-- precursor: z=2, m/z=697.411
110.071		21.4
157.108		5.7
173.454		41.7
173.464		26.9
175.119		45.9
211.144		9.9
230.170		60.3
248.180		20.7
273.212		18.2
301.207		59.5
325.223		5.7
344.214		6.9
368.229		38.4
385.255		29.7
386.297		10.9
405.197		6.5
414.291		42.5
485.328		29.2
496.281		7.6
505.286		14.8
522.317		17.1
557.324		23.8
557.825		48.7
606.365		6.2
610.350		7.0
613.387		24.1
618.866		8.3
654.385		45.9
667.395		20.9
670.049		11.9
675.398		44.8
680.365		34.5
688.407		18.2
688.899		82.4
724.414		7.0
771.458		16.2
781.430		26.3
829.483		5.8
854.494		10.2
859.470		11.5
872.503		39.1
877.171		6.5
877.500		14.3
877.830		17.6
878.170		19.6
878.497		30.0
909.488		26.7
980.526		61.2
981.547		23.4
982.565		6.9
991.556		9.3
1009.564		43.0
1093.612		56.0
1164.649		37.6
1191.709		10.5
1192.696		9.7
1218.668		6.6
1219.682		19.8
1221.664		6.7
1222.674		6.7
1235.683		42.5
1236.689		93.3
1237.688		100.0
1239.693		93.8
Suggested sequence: [TMT6plex]-ALAQGTTHPLR, probability 0.99
Chemical formula: C58[13C]4H105N18[15N]O17
Theoretical neutral mass: 1392.8040 Da
Explained intensity: 48%
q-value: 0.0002
Protein's organism: Homo sapiens
Precursor neutral mass: 1392.807 Da
Order not shown by the fragments: P9-L10
Fragment matches:
110.071,H immonium
157.108,y1-H2O
175.119,y1
211.144,internal-PL
230.170,cleaved tag
273.212,a1
301.207,b1
368.229,y3-NH3
385.255,y3
386.297,a2
414.291,b2
485.328,b3
496.281,b8-H2O 2+
505.286,b8 2+
522.317,y4
610.350,b10 2+
613.387,b4
688.407,parent-H2O 2+
688.899,parent-NH3 2+
724.414,y6
771.458,b6
781.430,y7
854.494,b7-H2O
872.503,b7
909.488,y8
980.526,y9
991.556,b8-H2O
1009.564,b8
1093.612,y10

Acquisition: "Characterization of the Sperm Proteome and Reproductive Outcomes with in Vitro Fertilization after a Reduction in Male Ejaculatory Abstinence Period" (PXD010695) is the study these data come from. Sampled organism(s): Homo sapiens. Sample conditions: material: sperm from semen; clinical group: normal. The peptides result from digestion with trypsin. The instrument was Orbitrap Fusion, and the fragmentation method was HCD.